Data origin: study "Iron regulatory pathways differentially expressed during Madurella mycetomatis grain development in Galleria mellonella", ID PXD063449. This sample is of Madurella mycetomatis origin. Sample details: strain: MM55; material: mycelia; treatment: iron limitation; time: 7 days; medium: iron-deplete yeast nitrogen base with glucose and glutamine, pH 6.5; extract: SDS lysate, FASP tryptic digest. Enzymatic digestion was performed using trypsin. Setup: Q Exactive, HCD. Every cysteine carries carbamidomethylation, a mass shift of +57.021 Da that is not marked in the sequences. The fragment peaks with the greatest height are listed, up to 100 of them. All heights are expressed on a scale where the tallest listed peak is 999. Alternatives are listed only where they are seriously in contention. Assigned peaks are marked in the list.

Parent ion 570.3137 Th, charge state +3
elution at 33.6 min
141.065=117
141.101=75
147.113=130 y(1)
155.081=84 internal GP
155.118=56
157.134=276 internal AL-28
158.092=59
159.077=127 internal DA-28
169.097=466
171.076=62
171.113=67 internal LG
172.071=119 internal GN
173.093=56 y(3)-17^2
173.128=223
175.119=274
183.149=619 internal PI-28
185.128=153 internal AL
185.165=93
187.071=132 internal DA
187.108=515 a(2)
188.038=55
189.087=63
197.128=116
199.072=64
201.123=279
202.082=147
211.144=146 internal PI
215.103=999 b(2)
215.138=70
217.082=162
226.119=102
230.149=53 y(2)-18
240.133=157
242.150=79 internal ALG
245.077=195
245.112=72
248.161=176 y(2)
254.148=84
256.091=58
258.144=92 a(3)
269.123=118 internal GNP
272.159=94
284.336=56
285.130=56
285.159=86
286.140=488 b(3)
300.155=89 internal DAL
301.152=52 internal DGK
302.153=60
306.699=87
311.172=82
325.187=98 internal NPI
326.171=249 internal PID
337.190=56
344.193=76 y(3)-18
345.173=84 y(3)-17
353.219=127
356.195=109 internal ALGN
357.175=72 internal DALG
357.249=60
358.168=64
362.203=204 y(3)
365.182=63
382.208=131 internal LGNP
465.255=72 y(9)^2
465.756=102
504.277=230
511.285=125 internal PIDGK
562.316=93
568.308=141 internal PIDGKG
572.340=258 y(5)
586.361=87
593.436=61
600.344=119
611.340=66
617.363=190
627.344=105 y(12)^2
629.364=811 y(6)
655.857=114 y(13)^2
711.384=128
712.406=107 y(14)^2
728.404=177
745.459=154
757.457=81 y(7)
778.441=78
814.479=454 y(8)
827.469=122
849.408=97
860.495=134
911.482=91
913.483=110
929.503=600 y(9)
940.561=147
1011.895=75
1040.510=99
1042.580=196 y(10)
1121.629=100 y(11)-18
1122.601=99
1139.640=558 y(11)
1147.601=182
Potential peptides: {"VDALGNPIDGKGPINTK": "99%"}
Modified residues: none
Formula: C74H125N21O25
Calculated mass: 1707.9155 Da
Mass error: +2.2 ppm